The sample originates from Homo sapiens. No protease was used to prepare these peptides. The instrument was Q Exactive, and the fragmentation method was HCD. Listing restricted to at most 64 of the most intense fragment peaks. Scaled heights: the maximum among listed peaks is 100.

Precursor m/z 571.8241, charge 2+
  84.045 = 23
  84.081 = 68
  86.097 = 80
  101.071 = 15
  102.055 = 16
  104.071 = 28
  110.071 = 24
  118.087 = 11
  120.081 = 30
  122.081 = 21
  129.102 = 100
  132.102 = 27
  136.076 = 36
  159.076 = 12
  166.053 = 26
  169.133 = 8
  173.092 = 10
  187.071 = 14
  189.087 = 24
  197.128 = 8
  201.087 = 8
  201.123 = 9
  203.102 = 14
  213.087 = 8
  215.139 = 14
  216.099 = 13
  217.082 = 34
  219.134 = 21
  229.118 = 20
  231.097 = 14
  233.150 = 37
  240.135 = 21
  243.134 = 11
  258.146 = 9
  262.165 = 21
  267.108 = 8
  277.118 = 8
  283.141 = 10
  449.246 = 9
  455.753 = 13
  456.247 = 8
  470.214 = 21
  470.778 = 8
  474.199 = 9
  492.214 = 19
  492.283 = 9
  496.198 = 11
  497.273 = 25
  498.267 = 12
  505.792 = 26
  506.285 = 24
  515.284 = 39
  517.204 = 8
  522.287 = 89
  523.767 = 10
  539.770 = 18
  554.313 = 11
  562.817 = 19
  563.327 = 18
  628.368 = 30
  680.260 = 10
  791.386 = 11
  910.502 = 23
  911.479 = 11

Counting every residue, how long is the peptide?
Length: 10 residues.

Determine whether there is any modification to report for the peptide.
No, none to report.

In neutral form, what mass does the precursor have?
Multiplying (m/z − 1.00728) by 2 gives a neutral mass of 1141.634 Da.

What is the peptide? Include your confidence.
KEKELPGQTL [confident, 99%]

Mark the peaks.
y1 +L 132.102, y2 +T 233.150, b2 +KE 258.146, b4 +KE 515.284, b5 +L 628.368, b8 +PGQ 910.502, b8(2+) 455.753, y2-H2O 215.139, b2-H2O 240.135, b4-H2O 497.273, parent-H2O(2+) 562.817, int. PGQ 283.141, E-H2O immonium 84.045, K-NH3 immonium 84.081, L/I immonium 86.097, Q immonium 101.071, E immonium 102.055